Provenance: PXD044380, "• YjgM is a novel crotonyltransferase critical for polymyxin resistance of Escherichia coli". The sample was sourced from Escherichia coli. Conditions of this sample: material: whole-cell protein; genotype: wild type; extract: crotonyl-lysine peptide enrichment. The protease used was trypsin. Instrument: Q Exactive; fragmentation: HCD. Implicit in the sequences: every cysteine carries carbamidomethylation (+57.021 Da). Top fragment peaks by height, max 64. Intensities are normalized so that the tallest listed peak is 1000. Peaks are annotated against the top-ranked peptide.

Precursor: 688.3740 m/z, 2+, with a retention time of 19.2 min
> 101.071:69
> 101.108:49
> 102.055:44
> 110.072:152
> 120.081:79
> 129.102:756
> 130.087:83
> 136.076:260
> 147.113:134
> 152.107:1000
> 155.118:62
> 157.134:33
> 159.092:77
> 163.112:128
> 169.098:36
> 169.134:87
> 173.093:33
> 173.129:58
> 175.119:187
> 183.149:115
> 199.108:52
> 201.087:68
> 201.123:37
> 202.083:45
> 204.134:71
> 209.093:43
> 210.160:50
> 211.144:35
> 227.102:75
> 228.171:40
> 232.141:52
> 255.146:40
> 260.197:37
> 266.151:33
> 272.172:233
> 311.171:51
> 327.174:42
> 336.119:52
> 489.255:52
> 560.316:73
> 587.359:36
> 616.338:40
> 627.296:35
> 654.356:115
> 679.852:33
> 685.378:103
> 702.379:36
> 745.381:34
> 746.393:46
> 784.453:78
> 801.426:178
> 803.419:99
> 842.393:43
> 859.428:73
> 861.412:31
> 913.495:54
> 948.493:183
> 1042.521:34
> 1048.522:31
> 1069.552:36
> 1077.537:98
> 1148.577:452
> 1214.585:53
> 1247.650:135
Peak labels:
| m/z | ion |
|---|---|
| 175.119 | y1 |
| 272.172 | y2 |
| 654.356 | y5 |
| 801.426 | y6 |
| 948.493 | y7 |
| 1077.537 | y8 |
| 1148.577 | y9 |
| 1247.650 | y10 |
| 228.171 | b2 |
| 255.146 | y2-17 |
| 210.160 | b2-18 |
| 211.144 | b2-17 |
| 101.108 | a1 |
| 102.055 | imm(E) |
| 120.081 | imm(F) |
Best hit: KVAEFFGK(cr)EPR - very high, 99%
Formula: C65H98N16O17
Monoisotopic mass: 1374.7296 Da
Precursor mass error: +2.8 ppm
Bonds covered: 8 of 10
Protein's organism: Escherichia coli